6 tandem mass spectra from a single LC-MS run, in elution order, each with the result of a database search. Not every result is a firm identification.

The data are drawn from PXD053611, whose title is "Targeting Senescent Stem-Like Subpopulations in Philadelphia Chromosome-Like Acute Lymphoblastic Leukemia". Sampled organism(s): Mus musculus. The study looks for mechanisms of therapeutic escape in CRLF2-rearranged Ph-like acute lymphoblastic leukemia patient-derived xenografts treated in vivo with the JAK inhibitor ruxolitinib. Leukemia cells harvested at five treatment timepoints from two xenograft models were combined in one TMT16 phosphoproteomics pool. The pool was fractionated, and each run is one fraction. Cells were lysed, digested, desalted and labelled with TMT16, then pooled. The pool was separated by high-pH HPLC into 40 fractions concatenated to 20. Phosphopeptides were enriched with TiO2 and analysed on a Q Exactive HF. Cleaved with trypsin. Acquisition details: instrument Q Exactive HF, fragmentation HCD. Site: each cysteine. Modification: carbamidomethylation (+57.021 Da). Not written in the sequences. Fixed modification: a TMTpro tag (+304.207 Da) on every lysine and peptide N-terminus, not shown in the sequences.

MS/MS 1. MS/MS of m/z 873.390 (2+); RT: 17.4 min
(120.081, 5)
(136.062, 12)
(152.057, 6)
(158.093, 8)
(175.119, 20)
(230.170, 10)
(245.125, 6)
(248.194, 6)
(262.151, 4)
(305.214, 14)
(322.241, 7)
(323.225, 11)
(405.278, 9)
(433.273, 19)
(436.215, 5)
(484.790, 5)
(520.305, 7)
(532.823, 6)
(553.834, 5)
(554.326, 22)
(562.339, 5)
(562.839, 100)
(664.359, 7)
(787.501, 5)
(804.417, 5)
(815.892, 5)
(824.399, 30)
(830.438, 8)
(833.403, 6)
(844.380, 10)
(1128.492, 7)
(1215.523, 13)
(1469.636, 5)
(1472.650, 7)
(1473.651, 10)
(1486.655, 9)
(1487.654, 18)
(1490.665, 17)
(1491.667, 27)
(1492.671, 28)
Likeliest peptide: QSSGAS(ph)SSSFSSSR (90%)
Mods: phosphorylation on S6; Calculated mass: 1744.7590 Da; Share of listed intensity explained: 33%; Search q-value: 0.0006; Order taken from the database: S3-G4, A5-S6, S7-F10
Assigned peaks: Imm-F = 120.081; y1-17 = 158.093; y1 = 175.119; y2-17 = 245.125; y2 = 262.151; cleaved tag = 305.214; a1 = 405.278; b1 = 433.273; y4 = 436.215; b2 = 520.305; b4 = 664.359; b6-98 = 804.417; prec-98(2+) = 824.399; y8 = 844.380; y12-98 = 1128.492; y13-98 = 1215.523

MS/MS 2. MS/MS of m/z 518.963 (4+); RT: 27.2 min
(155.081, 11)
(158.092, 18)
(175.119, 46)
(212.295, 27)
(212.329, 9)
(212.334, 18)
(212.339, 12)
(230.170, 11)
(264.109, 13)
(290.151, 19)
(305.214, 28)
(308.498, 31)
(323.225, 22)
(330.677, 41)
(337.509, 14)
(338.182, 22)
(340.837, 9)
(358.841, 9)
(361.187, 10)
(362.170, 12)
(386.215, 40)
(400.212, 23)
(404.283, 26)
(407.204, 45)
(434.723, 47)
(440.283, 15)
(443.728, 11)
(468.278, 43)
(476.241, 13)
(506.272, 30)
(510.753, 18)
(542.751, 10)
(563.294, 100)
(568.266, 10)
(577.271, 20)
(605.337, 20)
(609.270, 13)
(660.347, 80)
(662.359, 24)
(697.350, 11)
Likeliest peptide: YHGHSM(ox)S(ph)DPGVS(ph)YR (50%); else YHGHS(ph)M(ox)SDPGVS(ph)YR (50%)
The site of the modification is ambiguous.
Assigned peaks (first sequence): int PG = 155.081; y1-17 = 158.092; y1 = 175.119; cleaved tag = 305.214; y6-98(2+) = 330.677; y2 = 338.182; b4(2+) = 400.212; y3-98 = 407.204; b5-18(2+) = 434.723; a1 = 440.283; b5(2+) = 443.728; b1 = 468.278; y4-98 = 506.272; y5-98 = 563.294; b2 = 605.337; b8-98(2+) = 609.270; y6-98 = 660.347; b3 = 662.359

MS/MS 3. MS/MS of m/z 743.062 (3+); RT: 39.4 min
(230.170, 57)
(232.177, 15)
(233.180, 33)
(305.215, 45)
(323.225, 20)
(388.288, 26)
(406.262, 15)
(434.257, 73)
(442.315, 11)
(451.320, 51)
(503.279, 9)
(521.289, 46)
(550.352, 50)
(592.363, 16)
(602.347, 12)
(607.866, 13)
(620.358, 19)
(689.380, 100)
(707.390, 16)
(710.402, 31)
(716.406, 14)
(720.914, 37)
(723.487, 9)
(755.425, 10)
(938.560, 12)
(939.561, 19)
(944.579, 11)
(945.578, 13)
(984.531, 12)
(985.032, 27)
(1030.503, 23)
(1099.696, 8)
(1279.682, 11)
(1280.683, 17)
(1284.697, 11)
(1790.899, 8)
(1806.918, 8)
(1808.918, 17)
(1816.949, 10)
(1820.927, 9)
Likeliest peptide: ESVS(ph)PEDSEKK (99%)
Mods: phosphorylation on S4; Calculated mass: 2226.1602 Da; Share of listed intensity explained: 60%; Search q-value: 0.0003; Order taken from the database: P5-E6, S8-E9
Assigned peaks: cleaved tag = 305.215; a1 = 406.262; b1 = 434.257; y2(2+) = 442.315; y1 = 451.320; b2-18 = 503.279; b2 = 521.289; y4(2+) = 550.352; a3 = 592.363; b3-18 = 602.347; y5(2+) = 607.866; b3 = 620.358; b4-98 = 689.380; prec-98(3+) = 710.402; y7(2+) = 720.914; y8-98(2+) = 755.425; b7-98 = 1030.503; y4 = 1099.696

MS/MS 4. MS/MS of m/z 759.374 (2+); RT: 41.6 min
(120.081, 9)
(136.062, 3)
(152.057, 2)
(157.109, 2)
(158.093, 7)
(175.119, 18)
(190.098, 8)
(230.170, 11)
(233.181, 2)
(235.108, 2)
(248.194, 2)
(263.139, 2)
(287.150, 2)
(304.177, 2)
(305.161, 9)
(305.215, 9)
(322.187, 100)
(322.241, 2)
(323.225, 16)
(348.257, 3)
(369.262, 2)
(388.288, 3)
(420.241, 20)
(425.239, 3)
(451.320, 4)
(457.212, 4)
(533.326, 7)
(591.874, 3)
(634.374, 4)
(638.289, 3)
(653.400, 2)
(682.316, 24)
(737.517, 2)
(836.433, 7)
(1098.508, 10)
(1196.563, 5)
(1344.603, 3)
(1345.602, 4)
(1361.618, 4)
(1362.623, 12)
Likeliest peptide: DITSDTSGDFR (99%)
Mods: only the fixed ones; Calculated mass: 1516.7330 Da; Share of listed intensity explained: 69%; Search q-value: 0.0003; Order taken from the database: S4-D5, T6-D9
Assigned peaks: Imm-F = 120.081; y1-18 = 157.109; y1-17 = 158.093; y1 = 175.119; y2-18 = 304.177; y2-17 = 305.161; cleaved tag = 305.215; y2 = 322.187; b1 = 420.241; b2 = 533.326; b3 = 634.374; y6 = 682.316; b5 = 836.433; y10 = 1098.508; b9 = 1196.563

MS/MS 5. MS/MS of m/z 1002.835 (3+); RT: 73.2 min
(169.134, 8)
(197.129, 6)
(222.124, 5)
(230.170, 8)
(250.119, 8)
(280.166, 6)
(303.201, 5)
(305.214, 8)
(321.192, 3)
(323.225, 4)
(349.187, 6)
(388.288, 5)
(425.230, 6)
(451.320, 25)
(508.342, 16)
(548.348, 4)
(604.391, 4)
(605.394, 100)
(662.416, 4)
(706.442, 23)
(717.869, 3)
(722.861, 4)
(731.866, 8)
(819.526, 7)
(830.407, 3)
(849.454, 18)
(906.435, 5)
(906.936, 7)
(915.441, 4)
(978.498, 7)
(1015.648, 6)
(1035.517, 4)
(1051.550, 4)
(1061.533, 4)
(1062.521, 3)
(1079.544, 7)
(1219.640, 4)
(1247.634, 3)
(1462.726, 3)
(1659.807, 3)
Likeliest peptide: SRWDETPASQM(ox)GGST(ph)PVLTPGK (70%); else SRWDETPASQM(ox)GGS(ph)TPVLTPGK (25%)
The site of the modification is ambiguous.
Assigned peaks (first sequence): int PV-28 = 169.134; int PV = 197.129; y3(2+) = 303.201; cleaved tag = 305.214; b4(2+) = 425.230; y1 = 451.320; y2 = 508.342; b2 = 548.348; y3 = 605.394; y4 = 706.442; b10-18(2+) = 722.861; b10(2+) = 731.866; y5 = 819.526; b4 = 849.454; b5 = 978.498; y7 = 1015.648; a6 = 1051.550; b6-18 = 1061.533; b6-17 = 1062.521; b6 = 1079.544; a8 = 1219.640; b8 = 1247.634; b10 = 1462.726; b13-64 = 1659.807

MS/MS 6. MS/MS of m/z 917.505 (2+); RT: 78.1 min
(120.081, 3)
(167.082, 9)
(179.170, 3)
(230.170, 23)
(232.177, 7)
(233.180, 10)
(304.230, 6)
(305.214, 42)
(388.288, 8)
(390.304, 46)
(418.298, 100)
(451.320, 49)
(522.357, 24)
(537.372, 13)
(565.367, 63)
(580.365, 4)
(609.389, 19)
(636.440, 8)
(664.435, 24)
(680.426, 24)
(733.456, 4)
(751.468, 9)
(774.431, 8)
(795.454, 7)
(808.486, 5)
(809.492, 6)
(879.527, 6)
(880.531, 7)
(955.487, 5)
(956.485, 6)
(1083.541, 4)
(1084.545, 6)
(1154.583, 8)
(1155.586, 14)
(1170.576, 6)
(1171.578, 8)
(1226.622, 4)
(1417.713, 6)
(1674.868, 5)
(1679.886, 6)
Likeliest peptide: LFVSGACDASAK (99%)
Mods: only the fixed ones; Calculated mass: 1832.9952 Da; Share of listed intensity explained: 79%; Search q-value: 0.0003; Order taken from the database: none
Assigned peaks: Imm-F = 120.081; cleaved tag = 305.214; a1 = 390.304; b1 = 418.298; y1 = 451.320; y2 = 522.357; a2 = 537.372; b2 = 565.367; y3 = 609.389; a3 = 636.440; b3 = 664.435; y4 = 680.426; b4-18 = 733.456; b4 = 751.468; y5 = 795.454; b5 = 808.486; b6 = 879.527; y6 = 955.487; y6 isotope = 956.485; y8 = 1083.541; b8 = 1154.583; y9 = 1170.576; y9 isotope = 1171.578